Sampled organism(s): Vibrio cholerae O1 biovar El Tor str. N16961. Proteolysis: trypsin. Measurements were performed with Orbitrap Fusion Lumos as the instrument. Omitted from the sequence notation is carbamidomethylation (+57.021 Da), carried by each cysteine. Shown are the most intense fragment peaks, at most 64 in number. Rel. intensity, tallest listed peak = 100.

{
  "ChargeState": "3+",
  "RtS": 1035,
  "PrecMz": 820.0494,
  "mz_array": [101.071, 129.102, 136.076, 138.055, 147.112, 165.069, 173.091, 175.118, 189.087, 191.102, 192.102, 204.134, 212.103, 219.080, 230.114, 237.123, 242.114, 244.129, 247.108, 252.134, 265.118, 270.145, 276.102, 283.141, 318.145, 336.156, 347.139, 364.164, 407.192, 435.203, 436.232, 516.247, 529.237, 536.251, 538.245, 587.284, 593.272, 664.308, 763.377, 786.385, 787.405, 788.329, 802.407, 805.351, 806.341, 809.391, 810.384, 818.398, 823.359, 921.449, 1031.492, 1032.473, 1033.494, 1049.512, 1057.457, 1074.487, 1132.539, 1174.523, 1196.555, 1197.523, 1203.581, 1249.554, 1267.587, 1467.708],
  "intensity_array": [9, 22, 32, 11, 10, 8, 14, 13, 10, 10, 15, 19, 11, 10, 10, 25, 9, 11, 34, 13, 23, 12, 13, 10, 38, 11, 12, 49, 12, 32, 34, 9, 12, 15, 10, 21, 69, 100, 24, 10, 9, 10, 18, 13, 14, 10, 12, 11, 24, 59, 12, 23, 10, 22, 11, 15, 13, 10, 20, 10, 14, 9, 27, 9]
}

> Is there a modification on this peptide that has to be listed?
Yes, namely oxidation on M14.

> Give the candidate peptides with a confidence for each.
YTAATSNNPATVAM(+15.99)QTGVAGTACGK
Confidence: 99%

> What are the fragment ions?
101.071 Imm-Q
129.102 y1-H2O
136.076 Imm-Y
147.112 y1
173.091 internal TA
189.087 internal TS
204.134 y2
212.103 internal NP
219.080 internal AM(+15.99)
230.114 internal QT
237.123 a2
244.129 internal TAA
247.108 b2-H2O
252.134 internal PAT-H2O
265.118 b2
270.145 internal PAT
276.102 internal M(+15.99)Q
283.141 internal NPA
318.145 b3-H2O
336.156 b3
347.139 y3-NH3
364.164 y3
407.192 b4
435.203 y4
516.247 y11-H2O 2+
536.251 y5
587.284 internal PATVAM(+15.99)
593.272 y6
664.308 y7
763.377 y8
805.351 b8-H2O
806.341 b8-NH3
809.391 y17-H2O 2+
818.398 y17 2+
823.359 b8
921.449 y10
1031.492 y11-H2O
1032.473 y11-NH3
1049.512 y11
1074.487 b11-H2O
1132.539 y12-CH4SO
1174.523 b12-NH3
1196.555 y12
1203.581 y13-CH4SO
1249.554 y13-H2O
1267.587 y13
1467.708 y15

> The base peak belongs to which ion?
That's y7 at m/z 664.308, in other words the last 7 residues (AGTACGK), charge 1+.

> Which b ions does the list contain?
b2, b3, b4 and b8.

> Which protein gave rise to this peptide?
MSHA pilin protein MshA (VC_0409, H9L4Q5), residues 151 to 175.

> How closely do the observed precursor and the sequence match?
The m/z should be 820.0494 in theory, so the error is 0.0 ppm.